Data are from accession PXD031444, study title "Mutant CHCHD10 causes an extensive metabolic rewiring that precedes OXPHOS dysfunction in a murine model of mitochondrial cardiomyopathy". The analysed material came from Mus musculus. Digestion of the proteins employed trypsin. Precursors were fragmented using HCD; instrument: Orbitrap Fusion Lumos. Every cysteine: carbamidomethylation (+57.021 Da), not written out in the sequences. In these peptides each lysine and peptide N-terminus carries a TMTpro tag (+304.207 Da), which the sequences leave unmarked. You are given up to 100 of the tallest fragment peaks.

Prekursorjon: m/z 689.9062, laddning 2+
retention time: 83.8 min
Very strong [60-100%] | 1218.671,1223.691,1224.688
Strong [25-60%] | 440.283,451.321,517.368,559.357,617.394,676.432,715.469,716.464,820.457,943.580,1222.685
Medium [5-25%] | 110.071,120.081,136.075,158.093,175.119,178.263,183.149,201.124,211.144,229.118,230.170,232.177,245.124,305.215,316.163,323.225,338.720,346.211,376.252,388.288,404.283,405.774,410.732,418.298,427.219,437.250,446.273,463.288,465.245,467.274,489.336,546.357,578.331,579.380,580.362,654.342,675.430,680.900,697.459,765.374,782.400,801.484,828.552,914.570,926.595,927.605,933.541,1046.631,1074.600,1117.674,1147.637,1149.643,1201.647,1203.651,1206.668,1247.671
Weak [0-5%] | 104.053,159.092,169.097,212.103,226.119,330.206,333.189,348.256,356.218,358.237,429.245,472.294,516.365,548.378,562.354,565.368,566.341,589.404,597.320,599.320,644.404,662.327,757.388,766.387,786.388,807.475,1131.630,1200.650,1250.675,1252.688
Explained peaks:
175.119	y1 +R
333.189	y3 +AS
446.273	y4 +L
559.357	y5 +I
801.484	y7 +IE
914.570	y8 +L
465.245	b1 +C
578.331	b2 +L
820.457	b4 +IE
933.541	b5 +I
1046.631	b6 +L
158.093	y1-17
245.124	y2-17
316.163	y3-17
429.245	y4-17
437.250	a1
680.900	precursor-18(2+)
305.215	intact tag
Interpretation: CLIEILASR
Assignment confidence: high, 99%
Competing matches: none close
PTMs: only the fixed ones; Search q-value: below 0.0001; Precursor neutral mass: 1377.798 Da; Stretches of unproven order: I3-E4, A7-S8